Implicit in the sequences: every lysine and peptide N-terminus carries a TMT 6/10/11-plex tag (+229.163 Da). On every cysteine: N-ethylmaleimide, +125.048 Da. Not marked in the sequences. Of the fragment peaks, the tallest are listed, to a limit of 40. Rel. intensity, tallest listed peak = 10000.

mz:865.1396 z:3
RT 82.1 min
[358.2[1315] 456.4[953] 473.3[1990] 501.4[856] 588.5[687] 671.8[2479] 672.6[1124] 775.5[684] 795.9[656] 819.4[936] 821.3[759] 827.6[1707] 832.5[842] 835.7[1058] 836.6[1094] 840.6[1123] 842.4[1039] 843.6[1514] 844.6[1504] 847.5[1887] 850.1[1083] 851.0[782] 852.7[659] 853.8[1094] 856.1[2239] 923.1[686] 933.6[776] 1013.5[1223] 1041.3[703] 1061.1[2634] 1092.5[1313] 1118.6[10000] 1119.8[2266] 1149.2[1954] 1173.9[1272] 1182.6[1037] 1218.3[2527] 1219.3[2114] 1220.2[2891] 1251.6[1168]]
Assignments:
y2 +PK	473.3
y6++	501.4
y8++ +CL	671.8
y13++	1013.5
y15++ +PL	1118.6
b1 +Q	358.2
b8	1251.6
b12++	853.8
y12-H2O++	923.1
b5-H2O	842.4
a5	832.5
b14++ or y14-H2O++	1061.1
Top candidate: QPLYEFEDCLGGGKPK (prob. 0.90)
Chemical formula: C110[13C]12H188N23[15N]3O33S
Matched intensity: 40%
Backbone bonds with an ion: 6 of 15
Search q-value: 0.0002
From protein: Ubiquitin-like modifier-activating enzyme ATG7 (Atg7, Q9D906)
Measured neutral mass: 2592.397 Da
Order not shown by the fragments: P2-L3, Y4-D8, C9-L10, G13-K14, P15-K16

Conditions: Derived from Mus musculus. The protease used was trypsin. Spectra were acquired by CID fragmentation; the instrument was LTQ Orbitrap Velos. The fragment scans are low resolution (about ±0.5 m/z).